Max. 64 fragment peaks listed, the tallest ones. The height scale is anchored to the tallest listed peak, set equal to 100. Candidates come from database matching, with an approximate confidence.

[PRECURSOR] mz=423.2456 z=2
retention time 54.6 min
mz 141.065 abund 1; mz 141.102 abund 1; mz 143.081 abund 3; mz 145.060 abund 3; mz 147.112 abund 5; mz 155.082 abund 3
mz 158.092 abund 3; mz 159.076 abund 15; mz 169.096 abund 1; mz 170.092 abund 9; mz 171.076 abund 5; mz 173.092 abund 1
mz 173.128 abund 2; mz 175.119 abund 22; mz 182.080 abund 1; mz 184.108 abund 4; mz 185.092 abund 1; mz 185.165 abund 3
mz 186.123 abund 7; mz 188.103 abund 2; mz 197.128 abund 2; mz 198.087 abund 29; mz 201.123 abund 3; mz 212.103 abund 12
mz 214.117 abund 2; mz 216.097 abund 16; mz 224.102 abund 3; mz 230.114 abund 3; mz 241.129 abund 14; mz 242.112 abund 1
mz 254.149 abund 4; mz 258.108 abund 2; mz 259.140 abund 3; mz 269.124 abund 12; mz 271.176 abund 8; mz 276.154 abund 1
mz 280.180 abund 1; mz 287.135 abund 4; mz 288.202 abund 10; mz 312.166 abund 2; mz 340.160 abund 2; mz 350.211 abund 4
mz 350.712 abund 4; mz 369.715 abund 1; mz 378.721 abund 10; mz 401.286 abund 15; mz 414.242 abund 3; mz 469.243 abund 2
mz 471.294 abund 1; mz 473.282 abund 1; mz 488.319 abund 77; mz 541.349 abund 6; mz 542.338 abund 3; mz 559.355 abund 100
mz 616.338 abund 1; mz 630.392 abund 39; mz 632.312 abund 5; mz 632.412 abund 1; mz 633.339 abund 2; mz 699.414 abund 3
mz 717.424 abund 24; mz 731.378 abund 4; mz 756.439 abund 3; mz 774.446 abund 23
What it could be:
  AGSAASLIR: 99%
Formula: C35H64N12O12; Mass error: -0.0 ppm; Explained intensity: 83%; Bonds covered: 8 of 8; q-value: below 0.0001
Fragment annotation: 141.065 (internal-SA-H2O) | 143.081 (internal-AA) | 145.060 (internal-GS) | 158.092 (y1-NH3) | 159.076 (internal-SA) | 173.128 (internal-SL-CO) | 175.119 (y1) | 188.103 (a3) | 198.087 (b3-H2O) | 201.123 (internal-SL) | 212.103 (internal-SAA-H2O) | 216.097 (b3) | 230.114 (internal-SAA) | 259.140 (a4) | 269.124 (b4-H2O) | 271.176 (y2-NH3) | 280.180 (y5++) | 287.135 (b4) | 288.202 (y2) | 340.160 (b5-H2O) | 350.211 (y7-H2O++) | 378.721 (y8-H2O++) | 401.286 (y3) | 414.242 (parent-H2O++) | 471.294 (y4-NH3) | 488.319 (y4) | 541.349 (y5-H2O) | 559.355 (y5) | 630.392 (y6) | 699.414 (y7-H2O) | 717.424 (y7) | 756.439 (y8-H2O) | 774.446 (y8)

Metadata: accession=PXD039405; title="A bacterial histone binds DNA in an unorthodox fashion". The sample: organism: Bdellovibrio bacteriovorus; material: cells; extract: whole cell extract; method: Q Exactive, HCD, 120 min gradient. The proteins underwent trypsin digestion. Method used for fragmentation: HCD.